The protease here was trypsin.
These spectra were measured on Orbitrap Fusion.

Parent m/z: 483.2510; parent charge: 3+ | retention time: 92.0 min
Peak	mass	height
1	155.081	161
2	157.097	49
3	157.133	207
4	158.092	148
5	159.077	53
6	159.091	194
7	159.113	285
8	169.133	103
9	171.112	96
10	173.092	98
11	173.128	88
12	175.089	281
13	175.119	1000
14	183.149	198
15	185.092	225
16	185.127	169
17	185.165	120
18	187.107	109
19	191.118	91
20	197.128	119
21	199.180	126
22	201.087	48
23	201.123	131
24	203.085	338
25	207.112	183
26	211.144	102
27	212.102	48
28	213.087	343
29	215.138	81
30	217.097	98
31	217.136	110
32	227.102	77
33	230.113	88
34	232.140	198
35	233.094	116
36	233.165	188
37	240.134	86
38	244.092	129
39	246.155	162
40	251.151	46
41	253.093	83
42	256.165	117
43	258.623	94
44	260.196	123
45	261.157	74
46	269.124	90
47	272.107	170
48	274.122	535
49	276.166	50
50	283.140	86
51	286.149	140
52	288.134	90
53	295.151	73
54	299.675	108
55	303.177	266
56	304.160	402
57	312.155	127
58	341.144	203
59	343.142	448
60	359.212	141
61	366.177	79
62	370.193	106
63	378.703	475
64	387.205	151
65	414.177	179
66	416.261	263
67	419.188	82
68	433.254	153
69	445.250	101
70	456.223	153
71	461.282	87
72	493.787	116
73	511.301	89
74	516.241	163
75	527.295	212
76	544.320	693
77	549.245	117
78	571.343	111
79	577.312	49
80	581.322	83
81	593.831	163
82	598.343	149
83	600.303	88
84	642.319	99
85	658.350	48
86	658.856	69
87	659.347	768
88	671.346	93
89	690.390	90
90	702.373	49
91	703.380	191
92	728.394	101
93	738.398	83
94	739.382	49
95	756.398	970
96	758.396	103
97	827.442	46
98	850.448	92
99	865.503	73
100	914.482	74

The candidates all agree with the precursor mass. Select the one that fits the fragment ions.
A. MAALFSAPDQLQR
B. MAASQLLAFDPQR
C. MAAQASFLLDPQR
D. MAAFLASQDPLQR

The answer is A. Per candidate, the matched b and y ions number 12 for A, 5 for B, 5 for C and 9 for D.

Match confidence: high
Fragment assignments:
175.119	y1+
756.398	y6+
659.347	y5+
544.320	y4+
274.122	b3+
378.703	y6++
213.087	int(PD)
203.085	b2+
175.089	a2+
303.177	y2+
416.261	y3+
185.092	int(PD-CO)
527.295	y4-NH3+
157.133	int(AL-CO)
341.144	int(PDQ)
233.165	int(LF-CO)
185.127	int(AL)
387.205	b4+
158.092	y1-NH3+
359.212	a4+
286.149	y2-NH3+
244.092	int(DQ)
256.165	int(AAL)
370.193	y6-NH3++
642.319	y5-NH3+
261.157	int(LF)
658.856	y12++
159.077	int(SA)
827.442	y7+